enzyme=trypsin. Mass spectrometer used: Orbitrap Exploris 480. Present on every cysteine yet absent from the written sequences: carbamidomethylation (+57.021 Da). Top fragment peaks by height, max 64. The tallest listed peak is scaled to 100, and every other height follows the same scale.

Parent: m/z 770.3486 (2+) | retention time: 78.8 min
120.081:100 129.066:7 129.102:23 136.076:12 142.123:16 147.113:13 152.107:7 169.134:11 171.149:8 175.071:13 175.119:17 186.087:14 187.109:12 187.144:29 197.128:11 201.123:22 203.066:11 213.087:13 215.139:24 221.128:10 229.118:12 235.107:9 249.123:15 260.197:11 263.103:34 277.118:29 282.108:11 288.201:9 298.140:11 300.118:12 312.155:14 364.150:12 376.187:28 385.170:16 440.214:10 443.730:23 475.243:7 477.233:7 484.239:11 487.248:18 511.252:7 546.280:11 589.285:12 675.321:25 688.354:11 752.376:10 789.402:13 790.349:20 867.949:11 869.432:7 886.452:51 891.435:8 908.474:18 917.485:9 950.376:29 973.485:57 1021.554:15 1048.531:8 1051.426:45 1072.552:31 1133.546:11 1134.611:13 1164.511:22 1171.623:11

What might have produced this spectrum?
FDILTCN[+0.9840]EGQWR - very high

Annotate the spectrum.
120.081: immonium F
175.119: y1
235.107: a2
263.103: b2
376.187: b3
546.280: y4
675.321: y5
790.349: y6
950.376: y7
1164.511: y9

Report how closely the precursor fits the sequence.
Referenced to the computed m/z of 770.3485, the error is +0.2 ppm.

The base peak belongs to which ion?
Ion: immonium F. m/z: 120.081. Corresponds to the immonium ion of phenylalanine.

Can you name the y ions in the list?
y1, y4, y5, y6, y7 and y9.

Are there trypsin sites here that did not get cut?
None.